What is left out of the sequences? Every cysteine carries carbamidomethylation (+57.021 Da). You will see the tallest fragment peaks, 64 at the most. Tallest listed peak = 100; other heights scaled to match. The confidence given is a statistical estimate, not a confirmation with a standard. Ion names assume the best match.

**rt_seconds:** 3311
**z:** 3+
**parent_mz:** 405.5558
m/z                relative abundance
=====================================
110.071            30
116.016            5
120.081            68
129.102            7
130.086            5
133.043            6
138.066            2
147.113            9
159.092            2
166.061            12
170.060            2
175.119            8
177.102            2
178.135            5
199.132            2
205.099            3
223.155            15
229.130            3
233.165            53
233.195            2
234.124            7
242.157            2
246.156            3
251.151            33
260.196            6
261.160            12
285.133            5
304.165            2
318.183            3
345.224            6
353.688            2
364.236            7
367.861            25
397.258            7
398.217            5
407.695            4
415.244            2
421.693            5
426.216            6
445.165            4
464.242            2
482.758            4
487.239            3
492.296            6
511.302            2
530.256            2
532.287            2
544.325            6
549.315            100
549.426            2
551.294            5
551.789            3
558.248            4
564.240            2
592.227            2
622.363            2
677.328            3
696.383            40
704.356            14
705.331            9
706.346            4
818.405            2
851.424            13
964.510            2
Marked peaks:
- y1 +K, 147.11
- y2 +L, 260.20
- y3 +H, 397.26
- y3^2, 199.13
- y4 +F, 544.33
- y5 +C, 704.36
- y6 +F, 851.42
- y6^2, 426.22
- y7 +L, 964.51
- y7^2, 482.76
- y8^3 +H, 367.86
- b2 +LH, 251.15
- b3 +L, 364.24
- b4 +F, 511.30
- b6 +CF, 818.41
- y1-18, 129.10
- y1-17, 130.09
- a2, 223.16
- internal HLF, 398.22
- internal CFH, 445.17
- internal HLFC, 558.25
- immonium H, 110.07
- immonium F, 120.08
- immonium C(cam), 133.04
Candidate: LHLFCFHLK - near certain, 99%
PTMs: only the fixed ones | Theoretical neutral mass: 1213.6430 Da | Precursor error: +2.1 ppm | Share of listed intensity explained: 45% | Bond coverage: 8 of 8 | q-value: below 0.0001 | Measured neutral mass: 1213.646 Da | Residues the ladder does not order: none

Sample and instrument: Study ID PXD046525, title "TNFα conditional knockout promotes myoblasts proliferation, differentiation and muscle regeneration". Taxonomy: Mus musculus. Recorded for this sample: material: primary myoblasts; genotype: floxed control (Tnf flox); time: 2 days differentiation; extract: nuclear protein fraction. Enzymatic digestion was performed using trypsin. Instrument: Orbitrap Exploris 480; fragmentation: HCD.